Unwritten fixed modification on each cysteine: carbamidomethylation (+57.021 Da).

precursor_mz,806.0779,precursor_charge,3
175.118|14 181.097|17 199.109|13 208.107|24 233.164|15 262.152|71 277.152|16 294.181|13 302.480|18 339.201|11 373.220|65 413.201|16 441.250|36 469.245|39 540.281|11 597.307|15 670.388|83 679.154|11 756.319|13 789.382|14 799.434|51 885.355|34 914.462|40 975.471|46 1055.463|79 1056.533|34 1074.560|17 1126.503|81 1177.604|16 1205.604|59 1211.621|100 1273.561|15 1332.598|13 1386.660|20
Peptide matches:
1. LRETISWSTMPTVDEPTVPTR, probability 90%
PTMs: none | Elemental formula: C105H170N28O35S | Calculated mass: 2415.2104 Da | Error: +0.6 ppm | Matched intensity: 50% | Bonds covered: 7 of 20 | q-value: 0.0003
Peak assignments:
* 175.118 = y1
* 181.097 = int. PT-H2O
* 199.109 = int. PT
* 373.220 = y3
* 413.201 = int. PTVD
* 597.307 = y11-H2O++
* 670.388 = y6
* 799.434 = y7
* 914.462 = y8
* 1056.533 = b9-H2O
* 1074.560 = b9
* 1177.604 = a10
* 1205.604 = b10
* 1211.621 = y11
* 1386.660 = b12-NH3
Probably co-isolated: QPLFAGIEYSEDSR (2+), giving y2 262.152, b3 339.201, y6 756.319, y7 885.355, y9 1055.463, y10 1126.503

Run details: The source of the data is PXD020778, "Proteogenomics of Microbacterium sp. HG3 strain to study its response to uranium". The biological source of the sample is Microbacterium sp. The sample: strain: HG3. Digestion: trypsin. Spectrometer: Q Exactive HF.